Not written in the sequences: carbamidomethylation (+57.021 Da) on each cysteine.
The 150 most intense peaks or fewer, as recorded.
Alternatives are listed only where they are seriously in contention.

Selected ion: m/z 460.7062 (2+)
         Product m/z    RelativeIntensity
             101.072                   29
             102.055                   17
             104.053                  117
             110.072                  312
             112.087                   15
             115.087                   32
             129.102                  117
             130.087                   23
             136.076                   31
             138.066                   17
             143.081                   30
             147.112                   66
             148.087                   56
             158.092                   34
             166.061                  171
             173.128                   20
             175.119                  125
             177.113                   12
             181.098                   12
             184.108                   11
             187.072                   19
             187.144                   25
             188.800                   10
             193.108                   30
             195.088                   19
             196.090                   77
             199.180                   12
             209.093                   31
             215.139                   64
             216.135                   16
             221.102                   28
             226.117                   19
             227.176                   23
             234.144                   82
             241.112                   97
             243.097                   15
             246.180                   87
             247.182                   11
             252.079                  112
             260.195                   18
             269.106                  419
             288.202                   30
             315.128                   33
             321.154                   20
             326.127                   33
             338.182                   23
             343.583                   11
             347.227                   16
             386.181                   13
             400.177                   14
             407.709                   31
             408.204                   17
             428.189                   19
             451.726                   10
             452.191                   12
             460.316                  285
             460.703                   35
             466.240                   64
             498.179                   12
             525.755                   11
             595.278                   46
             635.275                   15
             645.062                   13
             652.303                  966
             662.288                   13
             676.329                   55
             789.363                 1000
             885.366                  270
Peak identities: y1 at 175.119; y2 at 338.182; y3 at 466.240; y4 at 595.278; y5 at 652.303; y6 at 789.363; b2 at 269.106; b3 at 326.127; y1-NH3 at 158.092; y2-NH3 at 321.154; y5-NH3 at 635.275; y6-H2O(2+) at 386.181; a2 at 241.112; precursor-NH3(2+) at 452.191; precursor(2+) at 460.703; int GE at 187.072; int HG at 195.088; int GEQ at 315.128; immonium Q at 101.072; immonium E at 102.055; immonium M at 104.053; immonium H at 110.072; immonium R-NH3 at 112.087; immonium Y at 136.076
Candidate sequences:
  MHGEQYR (0.99)
Mods: none
Calculated monoisotopic mass: 919.3970 Da
Precursor mass error: +0.9 ppm
Cleavages seen: 6 of 6
Measured neutral mass: 919.398 Da
Order taken from the database: none

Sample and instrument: Species sampled: Danio rerio. The sample: material: larval heads. Proteins were proteolysed with trypsin. Instrument = Q Exactive. Charge deconvolution was applied to those fragments whose charge was readable.